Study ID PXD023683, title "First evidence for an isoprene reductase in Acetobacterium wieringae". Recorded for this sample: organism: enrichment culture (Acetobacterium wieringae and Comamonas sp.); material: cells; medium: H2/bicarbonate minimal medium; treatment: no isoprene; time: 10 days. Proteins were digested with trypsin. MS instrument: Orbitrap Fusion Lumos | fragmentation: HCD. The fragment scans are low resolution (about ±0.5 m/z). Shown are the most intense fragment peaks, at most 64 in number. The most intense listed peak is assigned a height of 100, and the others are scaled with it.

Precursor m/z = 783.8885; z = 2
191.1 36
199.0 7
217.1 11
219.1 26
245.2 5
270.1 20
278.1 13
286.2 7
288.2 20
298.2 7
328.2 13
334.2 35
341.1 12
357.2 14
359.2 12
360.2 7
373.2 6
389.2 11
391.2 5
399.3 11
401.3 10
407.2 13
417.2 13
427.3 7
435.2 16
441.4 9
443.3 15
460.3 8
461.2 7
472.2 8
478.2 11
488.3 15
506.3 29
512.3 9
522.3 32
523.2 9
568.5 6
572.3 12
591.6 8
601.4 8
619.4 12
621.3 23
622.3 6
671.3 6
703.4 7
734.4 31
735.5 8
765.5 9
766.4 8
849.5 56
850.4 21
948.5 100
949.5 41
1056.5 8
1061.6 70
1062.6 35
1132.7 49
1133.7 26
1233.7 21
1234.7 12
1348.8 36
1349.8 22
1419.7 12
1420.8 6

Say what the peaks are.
{"278.1": "y2 +MK", "407.2": "y3 +E", "522.3": "y4 +D", "621.3": "y5 +V", "734.4": "y6 +L", "849.5": "y7 +D", "948.5": "y8 +V", "1061.6": "y9 +I", "1132.7": "y10 +A", "1233.7": "y11 +T", "1348.8": "y12 +D", "1419.7": "y13 +A", "219.1": "b2 +FA", "334.2": "b3 +D", "435.2": "b4 +T", "506.3": "b5 +A", "619.4": "b6 +I", "389.2": "y3-H2O", "417.2": "b4-H2O", "488.3": "b5-H2O", "601.4": "b6-H2O", "191.1": "a2", "478.2": "a5", "523.2": "y4 iso1", "622.3": "y5 iso1", "735.5": "y6 iso1", "850.4": "y7 iso1", "949.5": "y8 iso1", "1062.6": "y9 iso1", "1133.7": "y10 iso1", "1234.7": "y11 iso1", "1349.8": "y12 iso1"}

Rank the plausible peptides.
FADTAIVDLVDEMK
Reliability: near certain, 99%

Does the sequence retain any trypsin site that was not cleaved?
No site was missed.